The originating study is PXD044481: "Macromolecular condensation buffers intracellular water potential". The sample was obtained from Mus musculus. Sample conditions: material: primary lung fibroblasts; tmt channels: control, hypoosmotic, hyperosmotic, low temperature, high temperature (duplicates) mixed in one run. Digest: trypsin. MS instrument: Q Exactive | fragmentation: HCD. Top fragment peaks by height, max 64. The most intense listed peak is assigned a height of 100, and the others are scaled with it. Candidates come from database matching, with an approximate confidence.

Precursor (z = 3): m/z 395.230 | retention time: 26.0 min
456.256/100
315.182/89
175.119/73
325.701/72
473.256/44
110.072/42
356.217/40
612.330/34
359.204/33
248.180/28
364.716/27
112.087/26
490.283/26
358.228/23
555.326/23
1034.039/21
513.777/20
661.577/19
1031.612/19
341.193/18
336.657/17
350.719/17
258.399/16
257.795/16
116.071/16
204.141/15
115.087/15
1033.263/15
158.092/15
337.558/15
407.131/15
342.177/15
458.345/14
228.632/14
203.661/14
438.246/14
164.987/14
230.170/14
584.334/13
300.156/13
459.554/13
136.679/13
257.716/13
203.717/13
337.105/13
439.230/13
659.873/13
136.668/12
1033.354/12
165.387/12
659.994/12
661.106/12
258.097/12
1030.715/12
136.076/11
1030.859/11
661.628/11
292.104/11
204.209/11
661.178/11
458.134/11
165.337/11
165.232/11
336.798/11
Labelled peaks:
| m/z | ion |
|---|---|
| 175.119 | y1 |
| 359.204 | y3 |
| 456.256 | y4 |
| 228.632 | y4 2+ |
| 555.326 | y5 |
| 356.217 | y6 2+ |
| 358.228 | b1 |
| 473.256 | b2 |
| 315.182 | b3 2+ |
| 364.716 | b4 2+ |
| 158.092 | y1-NH3 |
| 341.193 | y3-H2O |
| 342.177 | y3-NH3 |
| 438.246 | y4-H2O |
| 439.230 | y4-NH3 |
| 612.330 | b3-NH3 |
| 112.087 | immonium R-NH3 |
| 230.170 | cleaved tag |
Best hit: [TMT6plex]-QDRVPPSR
How sure: very high, 99%
Other candidates: none
PTMs: a TMT 6/10/11-plex tag on the N-terminus | Explained intensity: 45% | Protein match: Fibronectin (Fn1, P11276) | Location: 1493-1500 | Species: Mus musculus